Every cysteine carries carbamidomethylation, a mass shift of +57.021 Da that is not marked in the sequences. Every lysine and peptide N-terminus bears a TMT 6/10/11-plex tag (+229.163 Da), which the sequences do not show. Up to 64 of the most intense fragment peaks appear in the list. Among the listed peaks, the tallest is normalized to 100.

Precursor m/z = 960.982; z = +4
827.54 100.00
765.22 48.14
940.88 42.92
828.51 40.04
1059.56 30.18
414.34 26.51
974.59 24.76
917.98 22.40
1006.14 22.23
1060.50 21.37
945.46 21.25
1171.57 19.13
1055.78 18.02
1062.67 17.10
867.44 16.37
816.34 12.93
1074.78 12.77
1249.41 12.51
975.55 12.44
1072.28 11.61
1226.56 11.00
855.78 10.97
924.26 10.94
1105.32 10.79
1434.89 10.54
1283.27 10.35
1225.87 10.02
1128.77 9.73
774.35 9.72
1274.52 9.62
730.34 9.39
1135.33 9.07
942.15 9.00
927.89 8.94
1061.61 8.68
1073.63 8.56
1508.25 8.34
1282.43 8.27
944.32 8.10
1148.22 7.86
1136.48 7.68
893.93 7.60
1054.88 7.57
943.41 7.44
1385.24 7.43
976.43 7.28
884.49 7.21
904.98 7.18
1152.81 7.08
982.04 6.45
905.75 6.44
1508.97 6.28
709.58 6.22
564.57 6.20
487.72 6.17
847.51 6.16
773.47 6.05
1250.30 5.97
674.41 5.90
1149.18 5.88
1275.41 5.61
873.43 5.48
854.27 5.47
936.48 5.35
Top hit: unidentified
Measured neutral mass: 3839.899 Da

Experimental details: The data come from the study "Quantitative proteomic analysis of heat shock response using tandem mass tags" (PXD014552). The sample material stems from Saccharomyces cerevisiae. Yeast proteome changes during the heat shock response were quantified with TMT 2-plex labelling to assess the precision of peptide-level quantitation using multinotch MS3. Each labelled mix combines two conditions, was fractionated by basic-pH reversed-phase chromatography, and was analysed as a series of fractions; three such experiments were run. Conditions of this sample: run type: fraction series; method: TMT 2-plex, multinotch SPS-MS3, Orbitrap Fusion; fraction: super-fraction 10. MS2 resolution: low (0.5 m/z tolerance).